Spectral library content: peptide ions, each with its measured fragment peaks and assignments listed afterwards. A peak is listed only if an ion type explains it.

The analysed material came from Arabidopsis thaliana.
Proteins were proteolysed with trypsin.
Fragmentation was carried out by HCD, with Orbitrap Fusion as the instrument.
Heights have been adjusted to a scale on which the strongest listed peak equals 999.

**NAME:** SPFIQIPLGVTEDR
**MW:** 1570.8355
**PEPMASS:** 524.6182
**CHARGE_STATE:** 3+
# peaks
120.081 | 209 Imm-F
175.118 | 295 y1
242.150 | 195 internal-IQ
290.147 | 142 y2
332.161 | 164 b3
445.246 | 222 b4
520.236 | 774 y4
573.304 | 386 b5
619.304 | 180 y5
676.327 | 999 y6
686.386 | 638 b6
789.409 | 279 y7
886.461 | 193 y8
//
Est. probability: 0.99

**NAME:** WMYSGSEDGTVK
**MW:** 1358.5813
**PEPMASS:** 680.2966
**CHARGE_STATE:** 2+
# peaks
129.102 | 36 y1-H2O
136.075 | 102 Imm-Y
159.091 | 438 Imm-W
246.180 | 50 y2
290.133 | 662 a2
318.128 | 244 b2
404.253 | 185 y4
519.277 | 106 y5
671.788 | 53 p-NH3 2+
735.353 | 65 y7
792.376 | 264 y8
879.407 | 516 y9
1024.455 | 122 y10-H2O
1042.470 | 999 y10
1173.507 | 146 y11
//
Est. probability: 0.99